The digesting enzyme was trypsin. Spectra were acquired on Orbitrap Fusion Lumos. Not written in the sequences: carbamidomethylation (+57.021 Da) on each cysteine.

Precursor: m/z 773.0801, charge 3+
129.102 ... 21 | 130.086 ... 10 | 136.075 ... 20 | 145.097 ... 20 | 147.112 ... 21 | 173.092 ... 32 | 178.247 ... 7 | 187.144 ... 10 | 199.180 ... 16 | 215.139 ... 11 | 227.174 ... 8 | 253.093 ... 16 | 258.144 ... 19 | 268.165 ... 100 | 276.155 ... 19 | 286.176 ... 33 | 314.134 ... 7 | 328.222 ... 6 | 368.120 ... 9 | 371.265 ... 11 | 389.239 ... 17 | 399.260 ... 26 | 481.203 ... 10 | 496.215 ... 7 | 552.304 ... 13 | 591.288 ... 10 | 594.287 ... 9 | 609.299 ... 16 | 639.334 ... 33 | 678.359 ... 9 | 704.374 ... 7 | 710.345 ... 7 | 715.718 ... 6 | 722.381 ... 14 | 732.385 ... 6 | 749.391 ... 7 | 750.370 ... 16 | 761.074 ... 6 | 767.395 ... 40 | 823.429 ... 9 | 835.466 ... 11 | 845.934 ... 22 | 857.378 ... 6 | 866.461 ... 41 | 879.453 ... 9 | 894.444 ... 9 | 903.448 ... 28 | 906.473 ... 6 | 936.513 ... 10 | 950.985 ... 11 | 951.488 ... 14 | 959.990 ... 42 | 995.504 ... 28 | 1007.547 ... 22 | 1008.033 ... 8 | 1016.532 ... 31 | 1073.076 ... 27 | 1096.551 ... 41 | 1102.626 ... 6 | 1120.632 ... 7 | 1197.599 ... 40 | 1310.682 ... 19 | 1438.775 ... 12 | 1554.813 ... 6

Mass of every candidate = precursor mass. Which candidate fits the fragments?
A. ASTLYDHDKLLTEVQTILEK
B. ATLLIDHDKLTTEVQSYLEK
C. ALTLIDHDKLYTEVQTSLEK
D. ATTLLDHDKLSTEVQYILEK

ATLLIDHDKLTTEVQSYLEK, candidate B.

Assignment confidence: secure, 99%
Assigned peaks: y1-H2O 129.10, y1-NH3 130.09, imm(Y) 136.08, a2 145.10, y1 147.11, b2 173.09, int TL-CO 187.14, int LL-CO 199.18, int TL 215.14, int LL 227.17, int DH 253.09, y2-H2O 258.14, b3-H2O 268.17, y2 276.16, b3 286.18, int TLL 328.22, int DHD 368.12, a4 371.27, y3 389.24, b4 399.26, int IDHD 481.20, int DHDK 496.22, y4 552.30, y5 639.33, y18^3+ 715.72, y6-NH3 750.37, y6 767.40, y14^2+ 845.93, y7 866.46, b8 879.45, y15-H2O^2+ 894.44, y15^2+ 903.45, y16-H2O^2+ 950.99, y16-H2O^2+ isotope 951.49, y16^2+ 959.99, y8 995.50, b9 1007.55, y17^2+ 1016.53, y18^2+ 1073.08, y9 1096.55, b10-H2O 1102.63, b10 1120.63, y10 1197.60, y11 1310.68, y12 1438.78